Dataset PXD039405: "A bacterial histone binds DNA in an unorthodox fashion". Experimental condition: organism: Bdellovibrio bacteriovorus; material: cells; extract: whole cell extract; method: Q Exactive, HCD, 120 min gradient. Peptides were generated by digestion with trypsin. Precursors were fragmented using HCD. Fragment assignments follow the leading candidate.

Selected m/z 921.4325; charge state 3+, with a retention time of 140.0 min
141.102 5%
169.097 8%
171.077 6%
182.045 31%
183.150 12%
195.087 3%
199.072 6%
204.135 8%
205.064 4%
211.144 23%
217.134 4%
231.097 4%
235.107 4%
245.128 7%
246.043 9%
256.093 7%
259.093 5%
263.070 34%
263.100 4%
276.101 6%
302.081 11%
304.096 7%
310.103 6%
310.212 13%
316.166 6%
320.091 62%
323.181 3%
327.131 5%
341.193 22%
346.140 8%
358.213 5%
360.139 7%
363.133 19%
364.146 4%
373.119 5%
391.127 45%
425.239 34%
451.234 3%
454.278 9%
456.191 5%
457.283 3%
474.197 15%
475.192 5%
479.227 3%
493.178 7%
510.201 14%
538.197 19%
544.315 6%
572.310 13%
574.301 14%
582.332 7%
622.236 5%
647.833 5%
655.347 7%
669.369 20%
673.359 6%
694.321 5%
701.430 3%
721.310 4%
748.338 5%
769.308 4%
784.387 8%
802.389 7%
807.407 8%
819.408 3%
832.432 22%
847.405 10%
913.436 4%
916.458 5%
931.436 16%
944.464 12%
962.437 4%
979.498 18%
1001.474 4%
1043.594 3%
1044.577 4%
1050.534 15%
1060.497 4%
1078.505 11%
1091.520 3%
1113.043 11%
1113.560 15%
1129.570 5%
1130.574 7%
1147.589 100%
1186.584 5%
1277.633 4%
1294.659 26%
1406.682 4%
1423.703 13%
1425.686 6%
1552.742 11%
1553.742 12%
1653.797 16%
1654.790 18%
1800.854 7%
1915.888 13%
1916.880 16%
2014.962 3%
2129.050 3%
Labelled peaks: 204.135 y2 +GK, 341.193 y3 +H, 454.278 y4 +L, 582.332 y5 +Q, 669.369 y6 +S, 832.432 y7 +Y, 979.498 y8 +F, 1050.534 y9 +A, 1147.589 y10 +P, 574.301 y10^2, 1294.659 y11 +F, 647.833 y11^2, 1423.703 y12 +E, 1552.742 y13 +E, 1653.797 y14 +T, 1800.854 y15 +F, 1915.888 y16 +D, 2014.962 y17 +V, 1113.043 y19^2 +PL, 1186.584 y20^2 +F, 263.070 b2 +DM[Oxidation], 320.091 b3 +G, 391.127 b4 +A, 538.197 b5 +F, 748.338 b7 +PL, 847.405 b8 +V, 962.437 b9 +D, 323.181 y3-H2O, 1129.570 y10-H2O, 1277.633 y11-NH3, 1406.682 y12-NH3, 199.072 b2-CH4SO, 256.093 b3-CH4SO, 302.081 b3-H2O, 327.131 b4-CH4SO, 373.119 b4-H2O, 474.197 b5-CH4SO, 363.133 a4, 510.201 a5, 819.408 a8, 141.102 internal PA-CO, 169.097 internal PA, 183.150 internal PL-CO, 195.087 internal HG, 205.064 internal M[Oxidation]G, 211.144 internal PL, 217.134 internal FP-CO, 231.097 internal TE, 235.107 internal DF-CO, 245.128 internal FP, 259.093 internal EE, 263.100 internal DF, 276.101 internal M[Oxidation]GA, 310.212 internal PLV, 316.166 internal AFP, 358.213 internal FPL, 360.139 internal TEE, 425.239 internal PLVD, 457.283 internal FPLV, 479.227 internal PAFY, 572.310 internal PLVDF, 673.359 internal PLVDFT, 694.321 internal PAFYSQ, 1553.742 y13 isotope, 1654.790 y14 isotope, 1916.880 y16 isotope
Possible sequences:
1. DM[Oxidation]GAFPLVDFTEEFPAFYSQLHGK (99%)
PTMs: oxidation on M2 | Mass error: +0.8 ppm | Share of listed intensity explained: 78% | Protein: Transcriptional regulator (LysR family) (lysR, Q6MNZ2) | Protein's organism: Bdellovibrio bacteriovorus | Observed mass: 2761.276 Da